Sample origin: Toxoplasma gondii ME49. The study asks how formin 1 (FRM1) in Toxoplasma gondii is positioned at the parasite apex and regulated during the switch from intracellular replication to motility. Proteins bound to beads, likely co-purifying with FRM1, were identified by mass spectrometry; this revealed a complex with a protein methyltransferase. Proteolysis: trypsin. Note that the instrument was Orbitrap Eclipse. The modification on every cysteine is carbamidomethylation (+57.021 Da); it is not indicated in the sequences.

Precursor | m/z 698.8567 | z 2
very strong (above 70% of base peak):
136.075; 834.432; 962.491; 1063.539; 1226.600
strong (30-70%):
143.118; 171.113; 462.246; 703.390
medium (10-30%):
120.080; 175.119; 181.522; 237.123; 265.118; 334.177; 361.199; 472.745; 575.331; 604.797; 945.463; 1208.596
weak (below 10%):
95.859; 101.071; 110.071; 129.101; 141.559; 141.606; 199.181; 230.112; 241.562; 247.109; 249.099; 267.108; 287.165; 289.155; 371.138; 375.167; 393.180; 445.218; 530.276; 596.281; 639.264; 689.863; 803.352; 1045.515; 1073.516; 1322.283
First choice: AVYTQMQITWR, 99%
Mods: none; Formula: C63H97N17O17S; Explained intensity: 82%; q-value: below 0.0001; Protein: NADH:ubiquinone reductase (non-electrogenic) (TGME49_288830, S8EWS1); Observed mass: 1395.699 Da; Stretches of unproven order: A1-V2
Annotation: y1 175.119, y2 361.199, y3 462.246, y4 575.331, y5 703.390, y6 834.432, y7 962.491, y8 1063.539, y9 1226.600, b2 171.113, b3 334.177, y3-17 445.218, y7-17 945.463, y7-18(2+) 472.745, y9-18 1208.596, y9-18(2+) 604.797, a2 143.118, int. TQ 230.112, int. YT-28 237.123, int. YT-18 247.109, int. YT 265.118, int. YTQ-18 375.167, int. YTQ 393.180, immonium Q 101.071, immonium Y 136.075